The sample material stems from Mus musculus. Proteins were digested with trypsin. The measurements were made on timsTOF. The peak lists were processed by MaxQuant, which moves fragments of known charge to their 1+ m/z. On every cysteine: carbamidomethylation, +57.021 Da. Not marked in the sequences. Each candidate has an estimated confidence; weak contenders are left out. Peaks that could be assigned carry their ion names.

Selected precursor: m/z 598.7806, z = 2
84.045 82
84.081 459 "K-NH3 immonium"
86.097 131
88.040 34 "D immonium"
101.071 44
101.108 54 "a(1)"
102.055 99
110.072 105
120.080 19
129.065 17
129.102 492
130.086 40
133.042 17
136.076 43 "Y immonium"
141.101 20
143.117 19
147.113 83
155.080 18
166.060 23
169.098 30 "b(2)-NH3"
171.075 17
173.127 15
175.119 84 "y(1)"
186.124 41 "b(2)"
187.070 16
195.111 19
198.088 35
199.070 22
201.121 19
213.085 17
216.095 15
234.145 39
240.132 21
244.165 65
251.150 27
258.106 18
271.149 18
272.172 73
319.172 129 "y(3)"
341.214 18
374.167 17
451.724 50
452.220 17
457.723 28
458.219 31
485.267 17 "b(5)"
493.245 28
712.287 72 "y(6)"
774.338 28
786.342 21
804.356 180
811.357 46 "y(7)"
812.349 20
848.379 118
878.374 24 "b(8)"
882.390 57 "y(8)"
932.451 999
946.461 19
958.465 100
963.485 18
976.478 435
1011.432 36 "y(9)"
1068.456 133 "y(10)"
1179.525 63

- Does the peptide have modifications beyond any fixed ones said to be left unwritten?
  Yes, it bears deamidation on Q3.

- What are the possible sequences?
  #1 KGQ(deam)AVDYDGSR 99%

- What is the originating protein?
  Protein disulfide-isomerase A4 (Pdia4, P08003), residues 138 to 148.

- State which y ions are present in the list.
  y1, y3, y6, y7, y8, y9 and y10.

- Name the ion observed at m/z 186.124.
  m/z 186.124, ion b(2), the first 2 residues (KG), charge 1+.